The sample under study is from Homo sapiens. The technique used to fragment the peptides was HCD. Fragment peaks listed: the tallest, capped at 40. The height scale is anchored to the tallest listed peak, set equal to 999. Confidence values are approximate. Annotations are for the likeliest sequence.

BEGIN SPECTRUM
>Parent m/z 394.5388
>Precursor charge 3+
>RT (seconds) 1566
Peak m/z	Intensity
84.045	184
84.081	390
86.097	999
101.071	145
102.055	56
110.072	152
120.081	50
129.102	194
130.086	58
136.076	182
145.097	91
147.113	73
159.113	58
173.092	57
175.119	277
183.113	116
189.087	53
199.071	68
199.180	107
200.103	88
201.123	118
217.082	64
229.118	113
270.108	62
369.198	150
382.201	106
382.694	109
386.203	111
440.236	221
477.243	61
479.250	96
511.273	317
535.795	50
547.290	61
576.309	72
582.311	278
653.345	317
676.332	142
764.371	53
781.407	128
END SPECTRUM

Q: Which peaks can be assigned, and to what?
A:
- 86.097: immonium L/I
- 511.273: y5
- 653.345: y7
- 582.311: y6
- 175.119: y1
- 440.236: y4
- 84.045: immonium Q-NH3
- 110.072: immonium H
- 369.198: y3
- 101.071: immonium Q
- 781.407: y8
- 201.123: a2
- 229.118: b2
- 382.694: y8-NH3++
- 145.097: int. TA-CO
- 200.103: int. AQ
- 199.071: int. DT-H2O
- 217.082: int. DT
- 477.243: y10++
- 173.092: int. TA
- 764.371: y8-NH3
- 189.087: int. DT-CO

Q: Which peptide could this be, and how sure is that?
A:
#1 LDTAQAAAAGHR (0.99)

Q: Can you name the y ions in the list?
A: y1, y3, y4, y5, y6, y7, y8 and y10.